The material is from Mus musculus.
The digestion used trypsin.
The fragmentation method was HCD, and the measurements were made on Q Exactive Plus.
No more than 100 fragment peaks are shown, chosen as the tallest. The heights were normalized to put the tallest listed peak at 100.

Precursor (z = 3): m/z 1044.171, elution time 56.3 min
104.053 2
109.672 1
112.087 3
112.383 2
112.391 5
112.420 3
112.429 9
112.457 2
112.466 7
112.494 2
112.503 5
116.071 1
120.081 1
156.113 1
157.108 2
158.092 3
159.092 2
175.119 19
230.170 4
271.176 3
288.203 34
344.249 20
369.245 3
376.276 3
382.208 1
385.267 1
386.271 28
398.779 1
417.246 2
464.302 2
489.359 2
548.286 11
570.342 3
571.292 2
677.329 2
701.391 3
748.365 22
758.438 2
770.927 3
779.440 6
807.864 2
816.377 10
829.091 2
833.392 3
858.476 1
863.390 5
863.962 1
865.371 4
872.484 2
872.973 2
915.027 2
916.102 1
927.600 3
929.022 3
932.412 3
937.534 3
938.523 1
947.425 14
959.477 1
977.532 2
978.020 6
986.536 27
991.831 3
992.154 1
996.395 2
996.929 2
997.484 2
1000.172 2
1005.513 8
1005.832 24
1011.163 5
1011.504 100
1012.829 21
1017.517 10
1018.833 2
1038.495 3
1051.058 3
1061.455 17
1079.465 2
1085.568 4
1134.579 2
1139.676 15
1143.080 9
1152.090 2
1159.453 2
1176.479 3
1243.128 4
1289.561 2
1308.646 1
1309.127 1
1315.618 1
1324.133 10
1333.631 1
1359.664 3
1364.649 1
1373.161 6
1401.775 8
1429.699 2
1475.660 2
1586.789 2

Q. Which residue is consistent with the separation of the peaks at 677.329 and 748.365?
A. They sit 71.036 apart, and that matches alanine (A) (residue mass 71.037).

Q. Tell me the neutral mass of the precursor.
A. By the relation M = (m/z − 1.00728) × 3, M is 3129.491 Da.

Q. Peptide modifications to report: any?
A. Yes. To be listed: a TMT 6/10/11-plex tag on the N-terminus and phosphorylation on S16.

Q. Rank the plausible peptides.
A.
1) (+229.16)-RPLFLAPDFDRWLDES(+79.97)DAEMELR	0.99

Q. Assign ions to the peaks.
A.
| m/z | ion |
|---|---|
| 1011.504 | precursor-H3PO4³⁺ |
| 288.203 | y2 |
| 386.271 | b1 |
| 986.536 | b14²⁺ |
| 748.365 | y6 |
| 175.119 | y1 |
| 1061.455 | y9-H3PO4 |
| 1139.676 | b8 |
| 947.425 | y15-H3PO4²⁺ |
| 548.286 | y4 |
| 816.377 | y13-H3PO4²⁺ |
| 1324.133 | y22-H3PO4²⁺ |
| 1143.080 | b17-H3PO4²⁺ |
| 1401.775 | b10 |
| 779.440 | b11²⁺ |
| 1373.161 | b21-H3PO4²⁺ |
| 978.020 | b14-NH3²⁺ |
| 863.390 | y7 |
| 1085.568 | b16-H3PO4²⁺ |
| 230.170 | whole tag |
| 1243.128 | b19-H3PO4²⁺ |
| 865.371 | y13²⁺ |
| 271.176 | y2-NH3 |
| 1038.495 | precursor-NH3³⁺ |
| 158.092 | y1-NH3 |
| 112.087 | imm R-NH3 |
| 1176.479 | y10-H3PO4 |
| 929.022 | b13²⁺ |
| 927.600 | b6 |
| 570.342 | b8²⁺ |
| 701.391 | b10²⁺ |
| 770.927 | b11-NH3²⁺ |
| 932.412 | y8-H3PO4 |
| 1051.058 | b15²⁺ |
| 417.246 | y3 |
| 159.092 | imm W |
| 464.302 | b6²⁺ |
| 677.329 | y5 |
| 872.484 | b12²⁺ |
| 1475.660 | y12-H3PO4 |
| 1429.699 | b22-H3PO4²⁺ |
| 1289.561 | y11-H3PO4 |
| 104.053 | imm M |
| 977.532 | b14-H2O²⁺ |
| 157.108 | y1-H2O |
| 1308.646 | b20-H3PO4²⁺ |
| 120.081 | imm F |
| 863.962 | b12-NH3²⁺ |